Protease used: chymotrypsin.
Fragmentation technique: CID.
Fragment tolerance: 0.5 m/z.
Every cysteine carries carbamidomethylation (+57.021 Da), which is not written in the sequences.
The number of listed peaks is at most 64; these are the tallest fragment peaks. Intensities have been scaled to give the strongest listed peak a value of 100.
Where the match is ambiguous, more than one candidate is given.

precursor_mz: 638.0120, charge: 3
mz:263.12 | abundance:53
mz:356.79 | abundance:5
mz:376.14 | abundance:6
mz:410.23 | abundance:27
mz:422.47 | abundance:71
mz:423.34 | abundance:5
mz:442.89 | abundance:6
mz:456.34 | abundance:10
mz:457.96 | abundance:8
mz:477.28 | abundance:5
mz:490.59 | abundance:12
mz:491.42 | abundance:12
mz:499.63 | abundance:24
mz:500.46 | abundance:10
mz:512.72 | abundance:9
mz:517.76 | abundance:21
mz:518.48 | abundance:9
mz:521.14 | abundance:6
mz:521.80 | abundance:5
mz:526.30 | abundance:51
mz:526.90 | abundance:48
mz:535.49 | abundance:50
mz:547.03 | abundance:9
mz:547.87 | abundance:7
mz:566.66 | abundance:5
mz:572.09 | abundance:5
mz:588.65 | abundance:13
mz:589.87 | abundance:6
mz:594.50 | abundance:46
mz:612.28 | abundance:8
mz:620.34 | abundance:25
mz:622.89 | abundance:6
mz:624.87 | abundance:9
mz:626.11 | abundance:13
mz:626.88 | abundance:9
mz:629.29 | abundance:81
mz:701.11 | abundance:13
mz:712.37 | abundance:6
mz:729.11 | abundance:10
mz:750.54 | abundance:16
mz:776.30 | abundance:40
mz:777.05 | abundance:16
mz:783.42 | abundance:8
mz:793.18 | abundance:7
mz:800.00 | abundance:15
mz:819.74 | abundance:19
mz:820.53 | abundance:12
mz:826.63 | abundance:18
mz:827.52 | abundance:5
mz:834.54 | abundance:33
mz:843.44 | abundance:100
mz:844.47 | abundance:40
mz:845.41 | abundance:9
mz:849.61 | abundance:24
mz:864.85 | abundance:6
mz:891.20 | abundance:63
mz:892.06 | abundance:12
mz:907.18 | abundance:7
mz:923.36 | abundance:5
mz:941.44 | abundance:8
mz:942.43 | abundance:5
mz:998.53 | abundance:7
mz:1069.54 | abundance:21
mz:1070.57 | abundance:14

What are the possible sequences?
VDLKPPFGGSAPSERLEL
Match probability: 99%
Competing matches: -

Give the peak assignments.
843.44 → y7
422.47 → y7++
457.96 → y8++ +A
729.11 → y14++
793.18 → y15++ +K
849.61 → y16++ +L
907.18 → y17++ +D
998.53 → b10
499.63 → b10++
1069.54 → b11 +A
535.49 → b11++
826.63 → b16++
891.20 → b17++ +E
594.50 → b17+++
622.89 → y12-H2O++
526.30 → b11-H2O++
456.34 → b4 or b9++
844.47 → y7 iso1
1070.57 → b11 iso1